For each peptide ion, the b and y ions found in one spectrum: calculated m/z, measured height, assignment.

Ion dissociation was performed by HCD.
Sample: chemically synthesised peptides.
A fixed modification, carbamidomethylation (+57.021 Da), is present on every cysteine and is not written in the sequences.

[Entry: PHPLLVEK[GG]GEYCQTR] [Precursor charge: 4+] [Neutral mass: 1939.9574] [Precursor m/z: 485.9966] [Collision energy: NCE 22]
Product m/z | relative abundance | Ion
558.34 | 999 | b5
642.79 | 909 | y9++
578.26 | 589 | y8++
615.31 | 569 | y14+++
692.32 | 490 | y10++
445.26 | 480 | b4
404.23 | 270 | y3
235.12 | 230 | b2
657.41 | 220 | b6
461.88 | 200 | y10+++
607.83 | 180 | b10++
564.26 | 170 | y4
913.38 | 130 | y7
457.20 | 110 | y7++
689.36 | 110 | b11++
276.17 | 100 | y2
279.67 | 100 | b5++
364.16 | 100 | y5++
393.73 | 100 | b7++
727.32 | 100 | y5
329.21 | 90 | b6++
514.80 | 90 | b8++
459.91 | 60 | b11+++
175.12 | 50 | y1
569.62 | 50 | y13+++
748.86 | 50 | y11++
282.63 | 40 | y4++
856.36 | 40 | y6
//

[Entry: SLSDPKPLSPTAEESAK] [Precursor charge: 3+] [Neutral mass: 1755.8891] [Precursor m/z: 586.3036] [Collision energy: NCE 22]
Product m/z | relative abundance | Ion
778.89 | 999 | y15++
416.71 | 919 | y8++
677.86 | 529 | y13++
201.12 | 400 | b2
925.50 | 290 | b9
832.40 | 230 | y8
770.38 | 170 | b15++
735.35 | 160 | y7
460.22 | 110 | y9++
634.30 | 110 | y6
463.25 | 90 | b9++
838.47 | 80 | b8
403.18 | 70 | b4
725.38 | 70 | b7
1129.57 | 60 | y11
563.27 | 50 | y5
288.16 | 40 | b3
562.30 | 30 | b11++
565.29 | 30 | y11++
919.44 | 30 | y9
363.20 | 20 | b7++
419.74 | 20 | b8++
434.22 | 20 | y4
511.78 | 20 | b10++
726.86 | 20 | b14++
305.18 | 10 | y3
629.34 | 10 | y12++
//

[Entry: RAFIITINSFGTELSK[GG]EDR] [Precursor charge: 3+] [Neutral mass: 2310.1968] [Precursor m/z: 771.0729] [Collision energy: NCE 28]
Product m/z | relative abundance | Ion
1148.55 | 999 | y9
748.36 | 839 | y5
861.44 | 669 | y6
702.43 | 639 | b6
815.51 | 609 | b7
601.38 | 509 | b5
1016.59 | 440 | b9
990.49 | 390 | y7
508.80 | 350 | b9++
929.56 | 330 | b8
661.33 | 280 | y4
1091.53 | 280 | y8
648.31 | 230 | y10++
1163.66 | 220 | b10
1295.62 | 220 | y10
488.30 | 190 | b4
175.12 | 180 | y1
419.19 | 150 | y3
574.78 | 150 | y9++
546.27 | 140 | y8++
1382.65 | 140 | y11
1220.68 | 130 | b11
1496.70 | 120 | y12
290.15 | 110 | y2
351.72 | 110 | b6++
465.28 | 110 | b8++
691.83 | 80 | y11++
1321.73 | 80 | b12
1450.77 | 70 | b13
408.26 | 60 | b7++
495.75 | 60 | y7++
431.22 | 50 | y6++
725.89 | 50 | b13++
610.84 | 40 | b11++
//

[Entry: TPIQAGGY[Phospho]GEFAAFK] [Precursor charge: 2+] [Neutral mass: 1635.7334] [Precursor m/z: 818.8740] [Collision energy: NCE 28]
Product m/z | relative abundance | Ion
1197.50 | 999 | y11
1126.46 | 949 | y10
294.18 | 400 | y2
440.25 | 400 | b4
768.35 | 380 | y14++
511.29 | 300 | b5
312.19 | 290 | b3
199.11 | 240 | b2
1069.44 | 210 | y9
365.22 | 200 | y3
1438.64 | 180 | y13
769.39 | 160 | y7
1054.42 | 160 | b10
147.11 | 140 | y1
583.32 | 140 | y5
436.26 | 130 | y4
1325.56 | 120 | y12
663.28 | 110 | y12++
719.82 | 90 | y13++
1343.57 | 70 | b13
563.73 | 60 | y10++
568.31 | 60 | b6
1012.42 | 60 | y8
868.36 | 50 | b8
1201.49 | 50 | b11
1272.53 | 40 | b12
712.37 | 30 | y6
925.38 | 20 | b9
535.22 | 10 | y9++
599.25 | 10 | y11++
625.33 | 10 | b7
1490.64 | 10 | b14
//

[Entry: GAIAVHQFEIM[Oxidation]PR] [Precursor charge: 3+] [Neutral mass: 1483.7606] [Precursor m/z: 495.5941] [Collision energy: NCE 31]
Product m/z | relative abundance | Ion
537.26 | 999 | y8++
622.32 | 629 | y10++
936.46 | 509 | y7
808.40 | 430 | y6
678.86 | 320 | y11++
129.07 | 220 | b2
661.33 | 200 | y5
242.15 | 190 | b3
532.29 | 190 | y4
586.80 | 190 | y9++
272.17 | 150 | y2
419.21 | 140 | y3
1073.52 | 110 | y8
549.31 | 80 | b6
313.19 | 50 | b4
//

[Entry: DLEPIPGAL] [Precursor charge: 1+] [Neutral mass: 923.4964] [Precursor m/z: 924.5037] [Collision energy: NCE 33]
Product m/z | relative abundance | Ion
357.21 | 999 | y4
229.12 | 130 | b2
455.21 | 100 | b4
358.16 | 70 | b3
203.14 | 50 | y2
260.16 | 40 | y3
567.35 | 30 | y6
132.10 | 10 | y1
568.30 | 10 | b5
//

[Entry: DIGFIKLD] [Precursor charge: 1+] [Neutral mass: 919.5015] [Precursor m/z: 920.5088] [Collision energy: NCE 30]
Product m/z | relative abundance | Ion
433.21 | 999 | b4
286.14 | 699 | b3
375.22 | 659 | y3
787.47 | 390 | b7
546.29 | 270 | b5
488.31 | 210 | y4
229.12 | 200 | b2
674.39 | 80 | b6
805.48 | 70 | y7
692.40 | 50 | y6
635.38 | 40 | y5
247.13 | 20 | y2
//

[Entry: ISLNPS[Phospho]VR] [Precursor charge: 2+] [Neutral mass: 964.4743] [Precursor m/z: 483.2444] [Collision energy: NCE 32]
Product m/z | relative abundance | Ion
201.12 | 999 | b2
175.12 | 509 | y1
538.24 | 420 | y4
852.40 | 390 | y7
765.37 | 300 | y6
274.19 | 260 | y2
652.28 | 200 | y5
441.19 | 90 | y3
269.62 | 80 | y4++
428.25 | 60 | b4
//

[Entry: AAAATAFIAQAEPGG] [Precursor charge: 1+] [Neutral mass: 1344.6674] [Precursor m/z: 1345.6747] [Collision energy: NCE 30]
Product m/z | relative abundance | Ion
604.31 | 999 | b7
717.39 | 769 | b8
457.24 | 629 | b6
386.20 | 360 | b5
788.43 | 360 | b9
230.11 | 340 | y3
987.53 | 330 | b11
916.49 | 220 | b10
285.16 | 160 | b4
214.12 | 140 | b3
359.16 | 50 | y4
1116.57 | 40 | b12
133.06 | 30 | y2
143.08 | 30 | b2
//

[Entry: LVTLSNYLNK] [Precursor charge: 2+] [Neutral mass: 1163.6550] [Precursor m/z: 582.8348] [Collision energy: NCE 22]
Product m/z | relative abundance | Ion
952.51 | 999 | y8
213.16 | 420 | b2
738.38 | 290 | y6
476.76 | 190 | y8++
851.46 | 150 | y7
314.21 | 120 | b3
261.16 | 50 | y2
651.35 | 50 | y5
1051.58 | 40 | y9
427.29 | 30 | b4
526.29 | 30 | y9++
147.11 | 20 | y1
374.24 | 20 | y3
537.30 | 20 | y4
904.51 | 20 | b8
//

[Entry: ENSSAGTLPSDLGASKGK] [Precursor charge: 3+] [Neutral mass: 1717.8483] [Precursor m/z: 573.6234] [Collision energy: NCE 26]
Product m/z | relative abundance | Ion
615.84 | 999 | y13++
480.26 | 699 | y10++
651.36 | 529 | y14++
959.52 | 500 | y10
738.39 | 370 | y16++
694.87 | 260 | y15++
536.80 | 210 | y11++
547.32 | 180 | y6
587.33 | 120 | y12++
244.09 | 100 | b2
660.40 | 80 | y7
862.46 | 80 | y9
795.41 | 50 | y17++
775.43 | 40 | y8
204.13 | 30 | y2
330.71 | 30 | y7++
331.12 | 30 | b3
419.26 | 30 | y4
1072.60 | 30 | y11
431.74 | 20 | y9++
490.30 | 20 | y5
647.26 | 20 | b7
760.35 | 20 | b8
//